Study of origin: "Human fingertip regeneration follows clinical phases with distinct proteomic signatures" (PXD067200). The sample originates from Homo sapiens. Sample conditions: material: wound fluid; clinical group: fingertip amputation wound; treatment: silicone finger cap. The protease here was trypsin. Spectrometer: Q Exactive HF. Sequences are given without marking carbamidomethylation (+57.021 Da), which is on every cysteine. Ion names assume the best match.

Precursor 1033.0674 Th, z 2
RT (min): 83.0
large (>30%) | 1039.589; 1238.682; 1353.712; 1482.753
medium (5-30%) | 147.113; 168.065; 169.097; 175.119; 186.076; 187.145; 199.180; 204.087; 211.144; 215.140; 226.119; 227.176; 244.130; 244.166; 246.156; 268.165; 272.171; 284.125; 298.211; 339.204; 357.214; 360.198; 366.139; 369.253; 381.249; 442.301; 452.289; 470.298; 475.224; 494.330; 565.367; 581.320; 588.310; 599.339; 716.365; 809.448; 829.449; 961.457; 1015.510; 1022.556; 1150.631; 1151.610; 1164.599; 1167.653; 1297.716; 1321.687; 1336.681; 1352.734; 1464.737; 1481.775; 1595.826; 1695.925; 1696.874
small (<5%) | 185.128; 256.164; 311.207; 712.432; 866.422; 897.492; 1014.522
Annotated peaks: y1 = 175.119, y2 = 246.156, y3 = 360.198, y4 = 475.224, y5 = 588.310, y6 = 716.365, y7 = 829.449, y9 = 1039.589, y10 = 1167.653, y11 = 1238.682, y12 = 1353.712, y13 = 1482.753, y14 = 1595.826, y15 = 1696.874, b2 = 227.176, b3 = 298.211, b4 = 369.253, b5 = 470.298, b7 = 712.432, y9-NH3 = 1022.556, y10-NH3 = 1150.631, y12-NH3 = 1336.681, y13-H2O = 1464.737, b5-H2O = 452.289, b6-H2O = 565.367, b8-H2O = 809.448, a2 = 199.180, a5 = 442.301, IA internal = 185.128, TI-CO internal = 187.145, PI internal = 211.144, TI internal = 215.140, QP internal = 226.119, AAT internal = 244.130, IAA internal = 256.164, QPI internal = 339.204, IAAT internal = 357.214
Candidate sequences:
1. IIAATIEN[+0.9840]AQPILQIDNAR - almost certain, 99%
Theoretical neutral mass: 2064.1215 Da
Matched intensity: 75%
Bond coverage: 16 of 18
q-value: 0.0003
Protein: Keratin, type I cytoskeletal 16 (KRT16, P08779)
Order not fixed by the main ion series: P11-I12